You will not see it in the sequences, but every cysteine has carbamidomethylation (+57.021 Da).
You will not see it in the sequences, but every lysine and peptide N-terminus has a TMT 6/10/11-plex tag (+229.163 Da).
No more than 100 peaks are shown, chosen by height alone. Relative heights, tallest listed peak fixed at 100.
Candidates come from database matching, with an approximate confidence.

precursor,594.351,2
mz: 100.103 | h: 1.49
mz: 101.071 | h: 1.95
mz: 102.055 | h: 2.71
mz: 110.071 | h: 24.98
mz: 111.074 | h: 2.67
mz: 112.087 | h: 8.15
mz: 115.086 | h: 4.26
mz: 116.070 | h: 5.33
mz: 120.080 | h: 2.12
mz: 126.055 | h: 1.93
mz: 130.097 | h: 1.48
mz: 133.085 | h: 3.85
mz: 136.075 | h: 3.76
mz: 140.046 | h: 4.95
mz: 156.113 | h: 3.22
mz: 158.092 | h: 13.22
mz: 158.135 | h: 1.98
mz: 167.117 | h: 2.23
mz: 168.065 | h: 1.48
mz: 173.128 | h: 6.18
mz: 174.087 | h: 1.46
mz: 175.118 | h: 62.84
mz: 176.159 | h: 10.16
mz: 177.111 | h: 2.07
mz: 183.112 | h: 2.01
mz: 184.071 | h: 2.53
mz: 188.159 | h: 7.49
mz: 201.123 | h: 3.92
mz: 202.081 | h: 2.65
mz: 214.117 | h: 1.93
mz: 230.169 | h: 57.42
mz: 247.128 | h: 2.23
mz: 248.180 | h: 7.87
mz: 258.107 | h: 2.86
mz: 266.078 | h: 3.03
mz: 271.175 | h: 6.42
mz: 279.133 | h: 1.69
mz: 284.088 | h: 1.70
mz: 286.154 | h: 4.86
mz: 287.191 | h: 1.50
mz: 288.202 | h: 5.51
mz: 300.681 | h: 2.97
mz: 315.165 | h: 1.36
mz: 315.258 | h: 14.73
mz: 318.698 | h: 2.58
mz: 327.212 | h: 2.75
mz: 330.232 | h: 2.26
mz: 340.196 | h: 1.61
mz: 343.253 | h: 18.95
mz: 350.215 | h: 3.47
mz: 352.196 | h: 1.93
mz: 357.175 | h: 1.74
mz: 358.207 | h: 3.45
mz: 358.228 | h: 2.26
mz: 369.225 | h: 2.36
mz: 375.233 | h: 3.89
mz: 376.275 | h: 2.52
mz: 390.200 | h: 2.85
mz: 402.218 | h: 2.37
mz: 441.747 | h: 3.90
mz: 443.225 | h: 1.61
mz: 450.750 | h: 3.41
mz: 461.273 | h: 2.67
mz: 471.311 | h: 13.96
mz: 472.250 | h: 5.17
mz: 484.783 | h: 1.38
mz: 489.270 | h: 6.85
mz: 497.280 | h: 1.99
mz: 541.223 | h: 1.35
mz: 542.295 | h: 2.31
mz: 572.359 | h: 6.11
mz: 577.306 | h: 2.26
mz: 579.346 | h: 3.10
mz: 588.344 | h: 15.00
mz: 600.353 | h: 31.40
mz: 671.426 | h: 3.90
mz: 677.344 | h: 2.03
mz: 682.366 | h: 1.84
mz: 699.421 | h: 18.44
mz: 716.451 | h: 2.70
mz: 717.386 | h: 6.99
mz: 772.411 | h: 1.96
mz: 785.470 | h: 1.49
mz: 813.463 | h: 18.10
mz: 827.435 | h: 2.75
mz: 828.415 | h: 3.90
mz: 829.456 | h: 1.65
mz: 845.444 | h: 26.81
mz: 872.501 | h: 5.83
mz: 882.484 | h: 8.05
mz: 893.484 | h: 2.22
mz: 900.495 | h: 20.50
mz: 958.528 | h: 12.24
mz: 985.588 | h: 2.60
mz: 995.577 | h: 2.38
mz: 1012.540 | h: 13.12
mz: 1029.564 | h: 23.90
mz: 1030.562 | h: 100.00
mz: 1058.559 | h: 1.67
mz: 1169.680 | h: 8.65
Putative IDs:
1. IQEVNSLR - confident
Intensity explained: 55% | Bond coverage: 7 of 7 | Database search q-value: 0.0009 | Species: Nematostella vectensis | Measured neutral mass: 1186.687 Da
Matched peaks:
ion	m/z
Q immonium	101.07
E immonium	102.06
R-NH3 immonium	112.09
y1-NH3+	158.09
int SL-CO	173.13
int NS-CO	174.09
y1+	175.12
int SL-H2O	183.11
int NS-H2O	184.07
int SL	201.12
int NS	202.08
int VN	214.12
whole tag	230.17
int QE	258.11
y2-NH3+	271.18
y2+	288.20
int NSL	315.17
a1+	315.26
b1+	343.25
int QEV	357.18
y3-NH3+	358.21
y3+	375.23
b2+	471.31
y4-NH3+	472.25
a3+	572.36
y5+	588.34
b3+	600.35
a4+	671.43
b4+	699.42
y6+	717.39
a5+	785.47
b5+	813.46
y7-H2O+	827.44
y7-NH3+	828.42
y7+	845.44
a6+	872.50
b6-H2O+	882.48
b6+	900.50
b7-H2O+	995.58

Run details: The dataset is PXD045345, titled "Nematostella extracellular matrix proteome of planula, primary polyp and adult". The sample analysed here came from Nematostella vectensis. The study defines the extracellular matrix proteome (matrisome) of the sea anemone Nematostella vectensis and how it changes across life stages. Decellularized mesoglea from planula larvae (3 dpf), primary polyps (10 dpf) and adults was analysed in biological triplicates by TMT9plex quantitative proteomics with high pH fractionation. Sample conditions: material: decellularized mesoglea (extracellular matrix). For digestion, trypsin was used. Acquisition instrument: Q Exactive.